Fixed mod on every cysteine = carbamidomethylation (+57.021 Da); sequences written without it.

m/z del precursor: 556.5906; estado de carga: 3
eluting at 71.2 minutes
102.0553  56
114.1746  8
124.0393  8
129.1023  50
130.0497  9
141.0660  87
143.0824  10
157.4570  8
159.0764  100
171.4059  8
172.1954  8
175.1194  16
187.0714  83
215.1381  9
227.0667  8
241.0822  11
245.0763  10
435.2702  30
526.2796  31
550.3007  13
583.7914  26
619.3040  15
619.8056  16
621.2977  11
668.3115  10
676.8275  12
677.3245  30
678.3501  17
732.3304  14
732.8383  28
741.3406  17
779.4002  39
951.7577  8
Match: GEEDADGSKTQDLFR (prob. 99%)
Modifications: none; Elemental formula: C68H106N20O29; Monoisotopic mass: 1666.7435 Da; Precursor mass error: +3.9 ppm; Share of listed intensity explained: 67%; Bonds covered: 10 of 14
Fragment annotation: 175.1194 -> y1, 435.2702 -> y3, 550.3007 -> y4, 678.3501 -> y5, 779.4002 -> y6, 526.2796 -> y9++, 583.7914 -> y10++, 619.3040 -> y11++, 676.8275 -> y12++, 741.3406 -> y13++, 187.0714 -> b2, 668.3115 -> y12-NH3++, 732.3304 -> y13-H2O++, 732.8383 -> y13-NH3++, 159.0764 -> a2, 227.0667 -> internal-ED-H2O, 245.0763 -> internal-ED, 102.0553 -> imm(E), 619.8056 -> y11++ isotope

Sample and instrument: Derived from Homo sapiens. Recorded for this sample: material: formalin-fixed paraffin-embedded tumor tissue; clinical group: diffuse large B-cell lymphoma; mixed: patient tumor and super-SILAC cell line standard; extract: tryptic peptides, strong anion exchange fractionation. Protein digestion was performed with trypsin. Fragmentation method: HCD.